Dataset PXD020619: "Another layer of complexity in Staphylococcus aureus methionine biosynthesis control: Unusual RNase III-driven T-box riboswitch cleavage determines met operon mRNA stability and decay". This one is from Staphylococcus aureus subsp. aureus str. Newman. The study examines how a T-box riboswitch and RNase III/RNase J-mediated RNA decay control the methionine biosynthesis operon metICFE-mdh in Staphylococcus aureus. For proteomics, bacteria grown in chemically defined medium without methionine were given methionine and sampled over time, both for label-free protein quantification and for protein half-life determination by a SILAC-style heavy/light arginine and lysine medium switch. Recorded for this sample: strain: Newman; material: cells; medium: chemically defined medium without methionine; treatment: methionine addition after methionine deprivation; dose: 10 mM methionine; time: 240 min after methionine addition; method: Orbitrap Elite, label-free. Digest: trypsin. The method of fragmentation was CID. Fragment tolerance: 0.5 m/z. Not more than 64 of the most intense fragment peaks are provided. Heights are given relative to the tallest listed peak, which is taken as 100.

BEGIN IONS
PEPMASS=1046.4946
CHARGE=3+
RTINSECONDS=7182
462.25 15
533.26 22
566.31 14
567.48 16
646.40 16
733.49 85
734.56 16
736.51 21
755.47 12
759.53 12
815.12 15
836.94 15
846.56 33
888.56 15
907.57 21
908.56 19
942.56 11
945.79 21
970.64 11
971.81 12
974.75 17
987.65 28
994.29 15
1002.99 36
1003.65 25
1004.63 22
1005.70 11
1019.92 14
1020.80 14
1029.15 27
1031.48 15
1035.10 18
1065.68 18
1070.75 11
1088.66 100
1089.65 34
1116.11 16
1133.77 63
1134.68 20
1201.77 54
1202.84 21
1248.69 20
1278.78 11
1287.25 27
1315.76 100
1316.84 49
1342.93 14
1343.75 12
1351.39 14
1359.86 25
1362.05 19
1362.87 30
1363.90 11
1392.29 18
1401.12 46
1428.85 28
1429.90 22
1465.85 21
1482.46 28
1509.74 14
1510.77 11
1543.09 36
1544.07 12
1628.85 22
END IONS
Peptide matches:
* NMGIGAGDHLVSEALYFNDPEGNGIEVYR | highly likely
PTMs: none; Formula: C137H205N37O46S; Calculated mass: 3136.4560 Da; Precursor error: +1.9 ppm; Bonds covered: 14 of 28; From protein: Bleomycin resistance protein (NWMN_2420, A0A0H3KF41); Residues: 97-125
Annotated peaks:
733.49: b15 2+
1133.77: y10
1201.77: b23 2+
1401.12: b27 2+
1002.99: b19 2+
846.56: y22 3+
1362.87: y12
1482.46: b28 2+
1628.85: b16
736.51: y6
1465.85: b15
945.79: b18 2+
907.57: y8
1248.69: y11
1362.05: y25 2+
1065.68: b11
1116.11: b21 2+
567.48: y10 2+
815.12: b16 2+
888.56: b17 2+
836.94: y14 2+
566.31: y4
1509.74: y13
1351.39: b26 2+
755.47: y13 2+
1510.77: y13 iso1
1363.90: y12 iso1